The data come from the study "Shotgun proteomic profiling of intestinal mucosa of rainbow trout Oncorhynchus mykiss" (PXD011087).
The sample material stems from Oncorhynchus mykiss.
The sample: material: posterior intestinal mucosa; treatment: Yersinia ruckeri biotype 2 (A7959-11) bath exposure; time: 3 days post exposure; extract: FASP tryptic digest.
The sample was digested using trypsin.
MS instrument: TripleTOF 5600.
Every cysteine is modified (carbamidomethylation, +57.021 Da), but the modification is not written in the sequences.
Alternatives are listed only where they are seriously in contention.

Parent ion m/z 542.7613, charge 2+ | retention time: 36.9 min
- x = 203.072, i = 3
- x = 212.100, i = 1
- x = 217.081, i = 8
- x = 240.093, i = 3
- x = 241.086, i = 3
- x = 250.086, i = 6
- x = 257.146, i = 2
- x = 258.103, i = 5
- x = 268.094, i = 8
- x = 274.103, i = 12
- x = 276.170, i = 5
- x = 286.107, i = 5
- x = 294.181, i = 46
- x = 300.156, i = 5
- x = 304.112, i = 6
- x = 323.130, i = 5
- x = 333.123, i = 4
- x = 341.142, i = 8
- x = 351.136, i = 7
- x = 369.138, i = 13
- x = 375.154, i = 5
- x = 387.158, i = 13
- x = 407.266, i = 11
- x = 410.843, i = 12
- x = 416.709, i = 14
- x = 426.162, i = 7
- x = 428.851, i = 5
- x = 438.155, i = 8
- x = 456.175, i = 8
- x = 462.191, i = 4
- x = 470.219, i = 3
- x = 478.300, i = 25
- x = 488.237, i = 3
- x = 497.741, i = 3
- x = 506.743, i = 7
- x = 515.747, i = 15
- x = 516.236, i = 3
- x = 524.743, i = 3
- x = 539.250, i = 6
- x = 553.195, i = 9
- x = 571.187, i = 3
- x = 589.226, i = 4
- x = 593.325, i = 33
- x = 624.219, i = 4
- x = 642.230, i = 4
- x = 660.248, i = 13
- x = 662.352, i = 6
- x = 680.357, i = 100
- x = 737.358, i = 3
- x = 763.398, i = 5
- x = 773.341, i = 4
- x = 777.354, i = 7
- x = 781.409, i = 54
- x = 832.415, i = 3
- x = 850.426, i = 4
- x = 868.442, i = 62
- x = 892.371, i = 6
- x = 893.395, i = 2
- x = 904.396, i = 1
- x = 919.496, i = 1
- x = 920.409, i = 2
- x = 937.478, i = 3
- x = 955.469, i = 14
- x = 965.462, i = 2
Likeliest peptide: ESSTSDALFK, probability 99%
Calculated monoisotopic mass: 1083.5084 Da | Precursor mass error: -0.3 ppm | Explained intensity: 66% | Cleavages seen: 8 of 9 | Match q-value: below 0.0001 | Stretches of unproven order: F9-K10
Explained peaks:
b2: 217.081
internal SDA: 274.103
y2-H2O: 276.170
b3-H2O: 286.107
y2: 294.181
internal DAL: 300.156
b3: 304.112
b4-H2O: 387.158
y3: 407.266
y4: 478.300
y5: 593.325
b7-H2O: 660.248
y6-H2O: 662.352
y6: 680.357
y7-H2O: 763.398
b8-H2O: 773.341
y7: 781.409
y8-H2O: 850.426
y8: 868.442
b9-H2O: 920.409
y9-H2O: 937.478
y9: 955.469